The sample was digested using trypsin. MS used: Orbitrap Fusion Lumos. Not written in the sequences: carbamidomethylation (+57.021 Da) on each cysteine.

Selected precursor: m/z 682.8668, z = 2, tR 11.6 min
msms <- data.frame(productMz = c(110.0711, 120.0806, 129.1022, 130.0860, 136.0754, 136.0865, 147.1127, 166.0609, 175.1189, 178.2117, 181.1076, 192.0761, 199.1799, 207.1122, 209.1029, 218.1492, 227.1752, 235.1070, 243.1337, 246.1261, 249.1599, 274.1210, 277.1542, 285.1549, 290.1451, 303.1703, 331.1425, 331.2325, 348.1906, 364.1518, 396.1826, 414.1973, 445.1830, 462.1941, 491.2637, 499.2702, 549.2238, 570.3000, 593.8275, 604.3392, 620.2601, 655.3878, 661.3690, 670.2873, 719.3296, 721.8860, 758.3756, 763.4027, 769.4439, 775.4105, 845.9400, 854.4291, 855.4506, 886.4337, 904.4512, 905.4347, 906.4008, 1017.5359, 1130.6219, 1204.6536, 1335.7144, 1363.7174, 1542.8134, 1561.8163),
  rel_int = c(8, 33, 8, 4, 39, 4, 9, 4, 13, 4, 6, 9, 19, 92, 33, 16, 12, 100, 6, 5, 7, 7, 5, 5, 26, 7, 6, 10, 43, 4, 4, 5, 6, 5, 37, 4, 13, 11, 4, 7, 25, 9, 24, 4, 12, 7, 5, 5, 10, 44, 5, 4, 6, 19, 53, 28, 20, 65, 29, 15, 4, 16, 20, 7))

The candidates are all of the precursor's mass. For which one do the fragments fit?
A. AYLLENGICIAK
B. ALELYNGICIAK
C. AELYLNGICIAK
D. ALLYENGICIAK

Candidate A, AYLLENGICIAK.

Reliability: 99%
Fragment annotation:
mz,ion
147.1127,y1
218.1492,y2
331.2325,y3
491.2637,y4
661.3690,y6
775.4105,y7
904.4512,y8
1017.5359,y9
1130.6219,y10
235.1070,b2
348.1906,b3
129.1022,y1-18
130.0860,y1-17
886.4337,y8-18
207.1122,a2
199.1799,int. LL-28
227.1752,int. LL
243.1337,int. LE
246.1261,int. IC-28
249.1599,int. YL-28
274.1210,int. IC
277.1542,int. YL
285.1549,int. NGI
331.1425,int. GIC
414.1973,int. LENG
445.1830,int. NGIC
136.0754,immonium Y